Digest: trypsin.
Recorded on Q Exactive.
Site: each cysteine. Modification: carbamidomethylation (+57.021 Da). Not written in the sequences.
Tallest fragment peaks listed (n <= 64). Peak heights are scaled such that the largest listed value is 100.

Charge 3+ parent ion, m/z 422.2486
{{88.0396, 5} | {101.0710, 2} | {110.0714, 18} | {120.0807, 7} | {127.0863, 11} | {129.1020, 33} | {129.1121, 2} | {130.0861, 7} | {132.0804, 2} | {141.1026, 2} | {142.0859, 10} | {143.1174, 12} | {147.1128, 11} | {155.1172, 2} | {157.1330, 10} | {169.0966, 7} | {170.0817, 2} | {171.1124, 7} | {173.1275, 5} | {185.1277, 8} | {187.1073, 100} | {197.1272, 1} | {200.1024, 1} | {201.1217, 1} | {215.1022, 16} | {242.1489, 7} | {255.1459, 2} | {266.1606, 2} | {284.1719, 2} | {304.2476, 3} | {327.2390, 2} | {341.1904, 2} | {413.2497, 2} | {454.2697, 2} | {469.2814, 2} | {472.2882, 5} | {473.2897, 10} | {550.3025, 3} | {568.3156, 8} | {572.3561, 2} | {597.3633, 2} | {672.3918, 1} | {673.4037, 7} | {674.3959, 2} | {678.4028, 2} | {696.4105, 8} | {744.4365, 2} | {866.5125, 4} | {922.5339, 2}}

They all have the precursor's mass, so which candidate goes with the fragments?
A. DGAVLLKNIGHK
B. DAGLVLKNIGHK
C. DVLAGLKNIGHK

C, sequence DVLAGLKNIGHK. b and y ions that find a matching peak: 6 for A, 6 for B and 9 for C.

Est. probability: 99%
Ions assigned: 88.0396 a_1+, 110.0714 immonium H, 129.1020 y_1-H2O+, 130.0861 y_1-NH3+, 143.1174 internal GL-CO, 147.1128 y_1+, 157.1330 internal LA-CO, 171.1124 internal GL, 185.1277 internal LA, 187.1073 a_2+, 215.1022 b_2+, 242.1489 internal LAG, 266.1606 y_2-H2O+, 284.1719 y_2+, 341.1904 y_3+, 413.2497 internal GLKN, 454.2697 y_4+, 469.2814 y_9++, 568.3156 y_5+, 696.4105 y_6+, 866.5125 y_8+